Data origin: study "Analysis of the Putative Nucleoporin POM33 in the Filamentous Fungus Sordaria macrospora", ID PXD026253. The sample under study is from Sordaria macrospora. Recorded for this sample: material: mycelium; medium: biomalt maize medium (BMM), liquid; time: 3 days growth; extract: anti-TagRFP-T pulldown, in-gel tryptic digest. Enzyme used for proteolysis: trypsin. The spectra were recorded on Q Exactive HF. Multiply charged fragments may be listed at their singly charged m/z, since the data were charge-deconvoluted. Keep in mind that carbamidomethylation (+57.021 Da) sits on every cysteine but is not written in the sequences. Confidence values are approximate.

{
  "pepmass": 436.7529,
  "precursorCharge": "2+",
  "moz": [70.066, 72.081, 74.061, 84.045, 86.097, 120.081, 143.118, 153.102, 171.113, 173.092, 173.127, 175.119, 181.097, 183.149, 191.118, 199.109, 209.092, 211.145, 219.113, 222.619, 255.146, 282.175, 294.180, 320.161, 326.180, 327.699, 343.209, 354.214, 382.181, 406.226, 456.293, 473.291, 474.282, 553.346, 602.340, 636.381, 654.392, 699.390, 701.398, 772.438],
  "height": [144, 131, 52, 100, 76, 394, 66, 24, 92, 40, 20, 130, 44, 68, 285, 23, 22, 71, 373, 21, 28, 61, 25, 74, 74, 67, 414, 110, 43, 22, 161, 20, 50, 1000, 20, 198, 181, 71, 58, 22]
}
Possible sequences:
* FAHKELK (30%)
* another sequence or form (70%)
Observed mass: 871.491 Da
Assignments: 120.081 = immonium F, 219.113 = b2, 191.118 = a2, 636.381 = y5-H2O, 654.392 = y5, 354.214 = y6-H2O++, 84.045 = immonium E-H2O, 86.097 = immonium L/I, 327.699 = y5++